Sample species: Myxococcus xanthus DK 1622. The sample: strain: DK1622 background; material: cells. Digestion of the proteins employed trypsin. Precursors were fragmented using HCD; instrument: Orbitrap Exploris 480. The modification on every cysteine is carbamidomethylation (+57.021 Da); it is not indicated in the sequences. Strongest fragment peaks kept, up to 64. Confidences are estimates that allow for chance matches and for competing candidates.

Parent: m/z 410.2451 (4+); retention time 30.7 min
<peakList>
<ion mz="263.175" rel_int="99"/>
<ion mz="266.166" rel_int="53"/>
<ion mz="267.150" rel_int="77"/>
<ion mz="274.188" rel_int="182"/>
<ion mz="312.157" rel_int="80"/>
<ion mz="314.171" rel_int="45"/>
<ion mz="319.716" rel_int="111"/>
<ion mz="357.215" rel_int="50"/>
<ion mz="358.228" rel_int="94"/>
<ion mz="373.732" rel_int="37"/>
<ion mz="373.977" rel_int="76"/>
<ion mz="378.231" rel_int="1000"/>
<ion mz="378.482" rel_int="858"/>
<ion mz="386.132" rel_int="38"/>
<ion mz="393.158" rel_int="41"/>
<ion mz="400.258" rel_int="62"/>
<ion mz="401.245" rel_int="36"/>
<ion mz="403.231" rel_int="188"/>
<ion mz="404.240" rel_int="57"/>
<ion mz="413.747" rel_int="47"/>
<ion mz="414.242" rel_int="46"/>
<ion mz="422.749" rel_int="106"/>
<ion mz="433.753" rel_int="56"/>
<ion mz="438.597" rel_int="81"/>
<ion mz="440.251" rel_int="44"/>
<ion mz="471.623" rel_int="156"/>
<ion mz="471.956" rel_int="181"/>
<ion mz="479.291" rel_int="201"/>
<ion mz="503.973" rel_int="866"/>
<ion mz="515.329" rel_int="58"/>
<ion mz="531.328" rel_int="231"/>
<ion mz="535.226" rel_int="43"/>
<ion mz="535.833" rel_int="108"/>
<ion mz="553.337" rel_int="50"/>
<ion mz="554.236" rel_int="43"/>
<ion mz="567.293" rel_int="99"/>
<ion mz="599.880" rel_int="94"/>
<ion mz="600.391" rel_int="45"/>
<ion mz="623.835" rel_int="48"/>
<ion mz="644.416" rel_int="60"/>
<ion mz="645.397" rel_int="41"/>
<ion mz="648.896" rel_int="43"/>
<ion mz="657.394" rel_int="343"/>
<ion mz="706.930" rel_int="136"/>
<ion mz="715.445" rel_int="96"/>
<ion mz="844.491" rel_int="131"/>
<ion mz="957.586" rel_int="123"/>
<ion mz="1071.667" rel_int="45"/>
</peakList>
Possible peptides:
1) GAPVDKIIEAIKEVR (confidence 99%)
Modified residues: none; Chemical formula: C73H128N20O22; Precursor error: +0.1 ppm; Bond coverage: 12 of 14; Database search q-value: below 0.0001; Protein match: DNA-binding response regulator, LuxR family (MXAN_4072, Q1D523); Location: 120-134; Stretches of unproven order: G1-A2, V14-R15
Explained peaks: 266.166 = y4++; 274.188 = y2; 312.157 = internal-PVD; 314.171 = internal-IEA; 357.215 = internal-DKI; 358.228 = y6++; 378.231 = y13++++; 378.482 = y13++++ M+1; 400.258 = y10+++; 403.231 = y3; 413.747 = y7-H2O++; 422.749 = y7++; 438.597 = y11+++; 440.251 = internal-PVDK; 471.623 = y12+++; 471.956 = y12+++ M+1; 479.291 = y8++; 503.973 = y13+++; 531.328 = y4; 535.833 = y9++; 553.337 = internal-PVDKI; 599.880 = y10++; 644.416 = y5; 657.394 = y11++; 706.930 = y12++; 715.445 = y6; 844.491 = y7